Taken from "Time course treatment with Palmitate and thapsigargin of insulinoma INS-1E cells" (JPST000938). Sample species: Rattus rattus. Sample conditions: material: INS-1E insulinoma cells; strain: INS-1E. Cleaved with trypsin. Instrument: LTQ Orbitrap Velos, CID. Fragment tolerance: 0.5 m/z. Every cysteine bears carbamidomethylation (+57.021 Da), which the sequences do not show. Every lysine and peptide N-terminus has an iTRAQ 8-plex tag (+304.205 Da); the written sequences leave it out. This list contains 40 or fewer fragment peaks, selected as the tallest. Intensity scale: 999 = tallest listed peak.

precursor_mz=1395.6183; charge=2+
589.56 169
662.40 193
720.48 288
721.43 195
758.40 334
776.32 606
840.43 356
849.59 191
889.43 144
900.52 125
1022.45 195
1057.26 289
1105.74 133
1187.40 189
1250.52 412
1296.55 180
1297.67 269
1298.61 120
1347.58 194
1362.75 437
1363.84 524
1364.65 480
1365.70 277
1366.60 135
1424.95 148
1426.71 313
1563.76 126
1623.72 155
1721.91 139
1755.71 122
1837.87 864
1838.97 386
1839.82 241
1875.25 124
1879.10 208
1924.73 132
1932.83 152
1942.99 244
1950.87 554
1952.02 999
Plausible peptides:
#1 GTM[+15.9949]DDISQEEGGSQGEESVSGSQR (prob. 90%)
Calculated monoisotopic mass: 2789.2200 Da | Error: +0.7 ppm | Matched intensity: 46% | Bonds covered: 8 of 23 | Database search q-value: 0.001 | Neutral mass: 2789.222 Da | Order taken from the database: G1-D5, S7-E9, S13-Q14, G15-E16, S18-R24
Fragment ions:
589.56 169 n/a
662.40 193 n/a
720.48 288 y7
721.43 195 n/a
758.40 334 n/a
776.32 606 n/a
840.43 356 b5
849.59 191 y8
889.43 144 n/a
900.52 125 n/a
1022.45 195 b7-H2O
1057.26 289 n/a
1105.74 133 n/a
1187.40 189 n/a
1250.52 412 y12
1296.55 180 n/a
1297.67 269 b9
1298.61 120 b9 iso1
1347.58 194 y14-NH3
1362.75 437 n/a
1363.84 524 n/a
1364.65 480 y14
1365.70 277 y14 iso1
1366.60 135 n/a
1424.95 148 n/a
1426.71 313 b10
1563.76 126 n/a
1623.72 155 n/a
1721.91 139 n/a
1755.71 122 b14
1837.87 864 y18
1838.97 386 y18 iso1
1839.82 241 n/a
1875.25 124 n/a
1879.10 208 n/a
1924.73 132 n/a
1932.83 152 y19-H2O
1942.99 244 n/a
1950.87 554 y19
1952.02 999 n/a